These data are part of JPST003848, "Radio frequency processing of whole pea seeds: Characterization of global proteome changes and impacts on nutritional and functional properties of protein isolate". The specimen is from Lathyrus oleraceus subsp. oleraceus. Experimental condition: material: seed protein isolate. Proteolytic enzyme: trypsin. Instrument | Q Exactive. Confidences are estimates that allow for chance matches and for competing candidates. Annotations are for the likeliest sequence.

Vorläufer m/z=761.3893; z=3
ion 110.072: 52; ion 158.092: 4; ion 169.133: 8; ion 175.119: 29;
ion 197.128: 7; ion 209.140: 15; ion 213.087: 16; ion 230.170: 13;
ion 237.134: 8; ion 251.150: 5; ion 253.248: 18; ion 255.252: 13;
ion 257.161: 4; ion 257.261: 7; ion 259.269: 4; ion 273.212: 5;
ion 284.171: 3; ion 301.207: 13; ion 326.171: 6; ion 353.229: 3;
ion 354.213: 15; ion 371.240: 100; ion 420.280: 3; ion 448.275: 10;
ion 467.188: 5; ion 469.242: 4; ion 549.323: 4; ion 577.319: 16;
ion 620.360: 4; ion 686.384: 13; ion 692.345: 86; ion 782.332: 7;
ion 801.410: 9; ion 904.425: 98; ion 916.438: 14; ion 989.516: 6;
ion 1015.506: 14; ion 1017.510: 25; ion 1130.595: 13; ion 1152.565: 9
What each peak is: 110.072: imm. H | 158.092: y_1-NH3 | 169.133: internal-PV-CO | 175.119: y_1 | 197.128: internal-PV | 209.140: internal-HV-CO | 213.087: internal-DP | 230.170: tag ion | 237.134: internal-HV | 251.150: internal-IH | 257.161: y_2-NH3 | 273.212: a_1 | 301.207: b_1 | 326.171: internal-PDI | 353.229: y_3-H2O | 354.213: y_3-NH3 | 371.240: y_3 | 420.280: a_2 | 448.275: b_2 | 467.188: internal-HVDD | 469.242: y_4-NH3 | 549.323: a_3 | 577.319: b_3 | 686.384: y_6 | 692.345: b_4 | 801.410: y_7 | 904.425: b_6 | 916.438: y_8 | 989.516: a_7 | 1015.506: y_9 | 1017.510: b_7 | 1130.595: b_8 | 1152.565: y_10
Proposed peptide: [TMT6plex]-AFEDPDIIHVDDTVDPVR [almost certain]
Elemental formula: C98[13C]4H157N24[15N]O34; Share of listed intensity explained: 92%; Cleavages seen: 13 of 17; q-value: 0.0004; Protein match: Obg-like ATPase 1 (KIW84_014590, A0A9D5BN33); Location: 128-145; Organism: Pisum sativum; Observed mass: 2281.146 Da; Residues whose order the peaks leave open: P5-D6, T13-D15, P16-V17